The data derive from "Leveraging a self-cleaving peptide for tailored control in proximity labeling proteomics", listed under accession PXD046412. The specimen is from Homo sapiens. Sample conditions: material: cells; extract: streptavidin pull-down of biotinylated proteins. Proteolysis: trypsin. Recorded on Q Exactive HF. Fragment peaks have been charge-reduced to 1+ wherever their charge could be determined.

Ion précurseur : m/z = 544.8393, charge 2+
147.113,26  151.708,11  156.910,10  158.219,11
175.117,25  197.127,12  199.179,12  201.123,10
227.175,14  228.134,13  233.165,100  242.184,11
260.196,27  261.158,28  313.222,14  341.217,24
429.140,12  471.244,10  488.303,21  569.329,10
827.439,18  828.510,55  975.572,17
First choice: LFGGLILDIK
Est. probability: 0.90
Alternative assignments: IFGGLILDIK (confidence 0.10)
Mass alone cannot separate the I and L versions.
Calculated mass: 1087.6641 Da
Mass error: -0.1 ppm
Share of listed intensity explained: 71%
Bonds covered: 5 of 9
Residues the ladder does not order: G3-I6, L7-D8
Peak annotations, assuming the first:
* 147.113 = y1 +K
* 260.196 = y2 +I
* 488.303 = y4 +LD
* 828.510 = y8
* 975.572 = y9 +F
* 261.158 = b2 +LF
* 242.184 = y2-H2O
* 233.165 = a2
* 199.179 = internal LI-CO
* 227.175 = internal LI
* 228.134 = internal GGL
* 341.217 = internal GGLI